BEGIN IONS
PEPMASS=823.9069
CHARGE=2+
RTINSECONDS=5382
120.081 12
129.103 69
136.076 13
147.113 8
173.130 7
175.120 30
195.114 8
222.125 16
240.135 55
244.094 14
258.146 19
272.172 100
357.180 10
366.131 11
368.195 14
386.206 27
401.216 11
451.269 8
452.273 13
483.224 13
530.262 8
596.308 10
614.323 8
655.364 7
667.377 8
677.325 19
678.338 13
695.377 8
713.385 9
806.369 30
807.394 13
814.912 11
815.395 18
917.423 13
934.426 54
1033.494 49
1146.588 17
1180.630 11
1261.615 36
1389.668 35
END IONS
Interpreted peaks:
imm F: 120.08
y1: 175.12
b2-18: 240.14
int QD: 244.09
b2: 258.15
y2: 272.17
int QDL: 357.18
b3-18: 368.20
b3: 386.21
y3: 401.22
b4-18: 483.22
y4: 530.26
b5-18: 596.31
b5: 614.32
y5: 677.33
b6-18: 695.38
b6: 713.39
y6: 806.37
precursor-18(2+): 814.91
precursor-17(2+): 815.40
y7: 934.43
y8: 1033.49
y9: 1146.59
y10: 1261.62
y11: 1389.67
Possible sequences:
  EKQDLVQEFEEPR - 99%
Calculated monoisotopic mass: 1645.7948 Da; Intensity explained: 74%; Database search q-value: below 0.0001; Source protein: X-linked lymphocyte-regulated protein 3C (Xlr3c, Q61806); Protein positions: 61-73; Protein's organism: Mus musculus; Order not shown by the fragments: E1-K2

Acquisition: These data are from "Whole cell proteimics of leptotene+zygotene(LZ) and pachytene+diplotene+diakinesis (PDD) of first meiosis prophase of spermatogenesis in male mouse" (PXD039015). Organism(s): Mus musculus. The study asks how L-2-hydroxyglutarate made by the testis-specific lactate dehydrogenase C affects centromeres and heterochromatin during male meiosis. This dataset compares whole-cell proteomes of FACS-sorted leptotene/zygotene cells with pachytene/diplotene/diakinesis germ cells from reporter mouse testes, with five to six replicates per stage. The protease used was trypsin. How were the spectra acquired? On Q Exactive Plus, using HCD.